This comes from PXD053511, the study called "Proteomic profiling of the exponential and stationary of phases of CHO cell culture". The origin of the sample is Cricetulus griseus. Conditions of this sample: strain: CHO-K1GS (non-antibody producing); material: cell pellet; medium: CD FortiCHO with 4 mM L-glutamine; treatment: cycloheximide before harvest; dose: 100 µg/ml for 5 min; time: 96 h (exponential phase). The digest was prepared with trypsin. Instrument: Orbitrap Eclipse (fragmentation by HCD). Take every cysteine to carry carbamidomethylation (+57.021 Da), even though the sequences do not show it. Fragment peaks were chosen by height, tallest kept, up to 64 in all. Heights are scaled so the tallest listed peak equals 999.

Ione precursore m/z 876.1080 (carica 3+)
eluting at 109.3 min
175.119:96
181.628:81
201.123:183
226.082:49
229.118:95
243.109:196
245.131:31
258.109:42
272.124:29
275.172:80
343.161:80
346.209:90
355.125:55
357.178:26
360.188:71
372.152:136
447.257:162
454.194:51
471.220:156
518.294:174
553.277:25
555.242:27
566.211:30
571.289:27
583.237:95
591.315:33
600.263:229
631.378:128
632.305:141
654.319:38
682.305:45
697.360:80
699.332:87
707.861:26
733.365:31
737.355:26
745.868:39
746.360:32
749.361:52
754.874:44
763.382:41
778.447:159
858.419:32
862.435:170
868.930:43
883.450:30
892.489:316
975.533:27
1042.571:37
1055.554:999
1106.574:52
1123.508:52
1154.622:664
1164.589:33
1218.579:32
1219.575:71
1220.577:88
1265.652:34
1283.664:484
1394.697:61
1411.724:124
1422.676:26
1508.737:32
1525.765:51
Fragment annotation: 175.119 (y1+) | 749.361 (y6+) | 975.533 (y8+) | 1106.574 (y9+) | 272.124 (b3+) | 862.435 (b9+) | 1042.571 (y9-CH4SO+)
Proposed peptide: VGDPPPEGLPGFNSGVMLLNLEAM[+15.9949]R (75%) / VGDPPPEGLPGFNSGVM[+15.9949]LLNLEAMR (15%)
Localization is not certain.